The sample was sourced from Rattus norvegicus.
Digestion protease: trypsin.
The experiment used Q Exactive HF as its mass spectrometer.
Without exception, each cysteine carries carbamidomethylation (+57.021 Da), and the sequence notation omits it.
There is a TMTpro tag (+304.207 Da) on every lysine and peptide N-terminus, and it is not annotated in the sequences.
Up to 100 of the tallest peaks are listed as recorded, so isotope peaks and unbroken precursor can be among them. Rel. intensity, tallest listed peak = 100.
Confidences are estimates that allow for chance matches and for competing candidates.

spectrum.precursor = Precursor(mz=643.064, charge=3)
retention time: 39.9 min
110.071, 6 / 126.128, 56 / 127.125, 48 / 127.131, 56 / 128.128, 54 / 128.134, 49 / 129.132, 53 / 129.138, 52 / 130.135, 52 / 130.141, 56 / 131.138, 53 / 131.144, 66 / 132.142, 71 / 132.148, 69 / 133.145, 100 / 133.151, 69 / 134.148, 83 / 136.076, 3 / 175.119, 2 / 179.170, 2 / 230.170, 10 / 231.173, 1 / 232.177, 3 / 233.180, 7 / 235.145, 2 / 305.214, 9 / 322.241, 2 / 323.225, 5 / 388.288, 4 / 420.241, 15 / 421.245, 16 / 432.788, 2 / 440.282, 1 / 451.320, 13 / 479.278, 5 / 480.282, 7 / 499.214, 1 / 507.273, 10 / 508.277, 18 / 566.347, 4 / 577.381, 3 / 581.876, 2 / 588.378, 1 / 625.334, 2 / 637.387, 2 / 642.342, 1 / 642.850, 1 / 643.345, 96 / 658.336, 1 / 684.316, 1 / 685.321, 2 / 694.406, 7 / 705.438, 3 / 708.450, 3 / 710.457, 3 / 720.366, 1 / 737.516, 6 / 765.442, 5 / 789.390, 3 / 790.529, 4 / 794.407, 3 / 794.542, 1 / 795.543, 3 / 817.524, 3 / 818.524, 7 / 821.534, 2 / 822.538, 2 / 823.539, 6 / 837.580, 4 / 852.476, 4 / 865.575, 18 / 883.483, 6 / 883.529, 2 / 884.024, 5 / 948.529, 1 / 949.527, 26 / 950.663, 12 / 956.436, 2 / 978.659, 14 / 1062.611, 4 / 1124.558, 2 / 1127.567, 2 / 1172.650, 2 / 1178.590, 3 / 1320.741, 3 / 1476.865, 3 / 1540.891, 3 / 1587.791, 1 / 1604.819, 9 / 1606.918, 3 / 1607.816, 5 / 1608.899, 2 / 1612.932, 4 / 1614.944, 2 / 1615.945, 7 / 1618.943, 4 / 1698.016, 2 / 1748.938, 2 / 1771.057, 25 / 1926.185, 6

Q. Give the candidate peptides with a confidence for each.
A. KQLPSAGADK, probability 99%

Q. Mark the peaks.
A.
  451.32 y1
  566.35 y2
  637.39 y3
  694.41 y4
  765.44 y5
  852.48 y6
  949.53 y7
  1062.61 y8
  737.52 b1
  865.58 b2
  978.66 b3
  581.88 b5^2
  1476.87 b9
  1172.65 y9-H2O
  837.58 a2
  950.66 a3
  499.21 internal PSAGAD
  305.21 intact tag
  126.13 reporter ion
  127.13 reporter ion
  127.13 reporter ion
  128.13 reporter ion
  128.13 reporter ion
  129.13 reporter ion
  129.14 reporter ion
  130.14 reporter ion
  130.14 reporter ion
  131.14 reporter ion
  131.14 reporter ion
  132.14 reporter ion
  132.15 reporter ion
  133.15 reporter ion
  133.15 reporter ion
  134.15 reporter ion

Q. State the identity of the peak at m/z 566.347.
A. The identity of the m/z 566.347 peak is y2: the last 2 residues (DK), charge 1+.

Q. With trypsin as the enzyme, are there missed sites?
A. 1, namely after K1.

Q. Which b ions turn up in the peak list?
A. b1, b2, b3, b5 and b9.

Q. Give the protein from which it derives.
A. Alpha-endosulfine (Ensa, P60841), residues 80 to 89.